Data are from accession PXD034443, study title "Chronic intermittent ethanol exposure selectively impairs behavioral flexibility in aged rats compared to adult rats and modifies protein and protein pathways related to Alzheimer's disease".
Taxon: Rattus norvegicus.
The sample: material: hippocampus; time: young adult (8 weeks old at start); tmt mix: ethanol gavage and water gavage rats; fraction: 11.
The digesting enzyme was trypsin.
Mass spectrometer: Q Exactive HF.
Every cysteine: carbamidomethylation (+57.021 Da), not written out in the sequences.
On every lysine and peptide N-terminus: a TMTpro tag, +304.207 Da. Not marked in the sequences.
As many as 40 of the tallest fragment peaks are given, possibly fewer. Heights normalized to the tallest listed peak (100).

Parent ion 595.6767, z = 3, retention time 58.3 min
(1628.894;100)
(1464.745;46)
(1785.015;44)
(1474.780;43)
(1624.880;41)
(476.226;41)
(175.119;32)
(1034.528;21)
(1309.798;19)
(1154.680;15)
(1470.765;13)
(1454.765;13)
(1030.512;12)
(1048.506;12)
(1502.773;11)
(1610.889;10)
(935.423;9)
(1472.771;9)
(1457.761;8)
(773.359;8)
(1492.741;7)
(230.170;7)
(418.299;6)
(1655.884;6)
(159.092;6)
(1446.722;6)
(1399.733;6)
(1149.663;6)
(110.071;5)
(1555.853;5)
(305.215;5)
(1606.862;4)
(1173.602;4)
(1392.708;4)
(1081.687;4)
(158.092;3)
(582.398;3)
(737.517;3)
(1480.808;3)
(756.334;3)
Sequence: KLGSSLDWDR - very strong
Calculated monoisotopic mass: 1784.0078 Da; Explained intensity: 31%; Bonds covered: 5 of 9; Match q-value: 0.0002; Stretches of unproven order: G3-S5, L6-D7, W8-D9
Fragment ions:
(1628.894;100) <unassigned>
(1464.745;46) <unassigned>
(1785.015;44) <precursor>
(1474.780;43) <unassigned>
(1624.880;41) <unassigned>
(476.226;41) <y3>
(175.119;32) <y1>
(1034.528;21) <unassigned>
(1309.798;19) <b7>
(1154.680;15) <unassigned>
(1470.765;13) <unassigned>
(1454.765;13) <unassigned>
(1030.512;12) <unassigned>
(1048.506;12) <y9>
(1502.773;11) <unassigned>
(1610.889;10) <unassigned>
(935.423;9) <y8>
(1472.771;9) <unassigned>
(1457.761;8) <unassigned>
(773.359;8) <y6-H2O>
(1492.741;7) <unassigned>
(230.170;7) <unassigned>
(418.299;6) <unassigned>
(1655.884;6) <unassigned>
(159.092;6) <immonium W>
(1446.722;6) <unassigned>
(1399.733;6) <unassigned>
(1149.663;6) <unassigned>
(110.071;5) <unassigned>
(1555.853;5) <unassigned>
(305.215;5) <whole tag>
(1606.862;4) <unassigned>
(1173.602;4) <unassigned>
(1392.708;4) <unassigned>
(1081.687;4) <b5>
(158.092;3) <y1-NH3>
(582.398;3) <unassigned>
(737.517;3) <b1>
(1480.808;3) <unassigned>
(756.334;3) <unassigned>